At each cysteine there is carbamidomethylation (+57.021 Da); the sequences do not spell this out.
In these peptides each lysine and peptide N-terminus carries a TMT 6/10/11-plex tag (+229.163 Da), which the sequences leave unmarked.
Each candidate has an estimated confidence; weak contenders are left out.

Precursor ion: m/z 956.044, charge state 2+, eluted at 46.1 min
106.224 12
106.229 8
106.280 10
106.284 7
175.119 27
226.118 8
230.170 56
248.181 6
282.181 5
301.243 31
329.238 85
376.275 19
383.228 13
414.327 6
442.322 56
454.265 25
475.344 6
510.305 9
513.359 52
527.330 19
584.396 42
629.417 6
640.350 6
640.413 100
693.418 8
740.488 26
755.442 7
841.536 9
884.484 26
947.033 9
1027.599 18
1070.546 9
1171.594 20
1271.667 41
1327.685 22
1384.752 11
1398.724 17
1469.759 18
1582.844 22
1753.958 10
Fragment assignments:
y1 +R: 175.119
y5: 527.330
y6 +L: 640.413
y7 +D: 755.442
y8 +E: 884.484
y10 +AD: 1070.546
y11 +T: 1171.594
y13 +GV: 1327.685
y14 +A: 1398.724
y15 +A: 1469.759
y16 +L: 1582.844
b1 +V: 329.238
b2 +L: 442.322
b3 +A: 513.359
b4 +A: 584.396
b6 +GV: 740.488
b7 +T: 841.536
b9 +AD: 1027.599
b11 +ED: 1271.667
b12 +L: 1384.752
y5-NH3: 510.305
a1: 301.243
a2: 414.327
precursor-H2O++: 947.033
int. PLA: 282.181
whole tag: 230.170
Peptide matches:
- VLAAGVTADEDLPLAAR - very high, 99%
Modified residues: only the fixed ones
Molecular formula: C81[13C]4H144N21[15N]O27
Explained intensity: 84%
Cleavages seen: 11 of 16

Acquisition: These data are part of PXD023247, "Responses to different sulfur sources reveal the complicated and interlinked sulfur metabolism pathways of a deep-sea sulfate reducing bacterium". Sampled organism(s): Oceanidesulfovibrio marinus. Recorded for this sample: run type: fraction series; strain: CS1; material: cells. Digestion protease: trypsin. Instrument: Q Exactive Plus; fragmentation: HCD.